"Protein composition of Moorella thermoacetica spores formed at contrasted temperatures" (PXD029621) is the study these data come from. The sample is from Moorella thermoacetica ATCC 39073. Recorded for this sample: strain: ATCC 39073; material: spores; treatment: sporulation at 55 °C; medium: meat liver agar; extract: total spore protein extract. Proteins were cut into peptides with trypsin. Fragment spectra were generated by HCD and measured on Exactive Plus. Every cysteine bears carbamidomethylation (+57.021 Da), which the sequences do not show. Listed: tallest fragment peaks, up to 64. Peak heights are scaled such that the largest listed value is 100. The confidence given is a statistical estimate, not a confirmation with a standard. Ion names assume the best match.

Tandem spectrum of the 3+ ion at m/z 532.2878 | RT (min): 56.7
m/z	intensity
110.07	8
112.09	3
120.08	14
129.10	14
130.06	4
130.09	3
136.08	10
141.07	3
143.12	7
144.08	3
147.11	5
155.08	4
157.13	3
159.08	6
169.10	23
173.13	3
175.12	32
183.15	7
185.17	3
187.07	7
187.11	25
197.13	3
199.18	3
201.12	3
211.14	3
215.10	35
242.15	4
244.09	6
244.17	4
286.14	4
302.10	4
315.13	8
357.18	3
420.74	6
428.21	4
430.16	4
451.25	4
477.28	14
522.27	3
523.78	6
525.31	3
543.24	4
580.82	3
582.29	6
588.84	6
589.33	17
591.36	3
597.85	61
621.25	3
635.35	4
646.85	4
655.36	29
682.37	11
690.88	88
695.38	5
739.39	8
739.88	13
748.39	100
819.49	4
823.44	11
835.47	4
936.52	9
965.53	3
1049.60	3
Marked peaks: y1 +R = 175.12, y6++ = 420.74, y7++ +I = 477.28, y9++ +QL = 597.85, y10++ +D = 655.36, y11++ +A = 690.88, y12++ +D = 748.39, b2 +VD = 215.10, b3 +A = 286.14, y3-NH3 = 451.25, y4-NH3 = 582.29, y5-NH3 = 695.38, y6-NH3 = 823.44, y7-NH3 = 936.52, y8-NH3 = 1049.60, y8-NH3++ = 525.31, y9-NH3++ = 589.33, y10-NH3++ = 646.85, y11-NH3++ = 682.37, y12-H2O++ = 739.39, y12-NH3++ = 739.88, a2 = 187.11, internal-DA-CO = 159.08, internal-DA = 187.07, internal-QL = 242.15, internal-DQ = 244.09, internal-DAD = 302.10, internal-ADQ = 315.13, internal-DQL = 357.18, internal-ADQL = 428.21, internal-DADQ = 430.16, imm(H) = 110.07, imm(R-NH3) = 112.09
Candidate sequences:
1. VDADQLIQLMHRR 99%
Modifications: none
Precursor mass error: +0.4 ppm
Bond coverage: 7 of 12
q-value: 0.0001
Observed mass: 1593.842 Da
Residues whose order the peaks leave open: Q5-L6, Q8-R12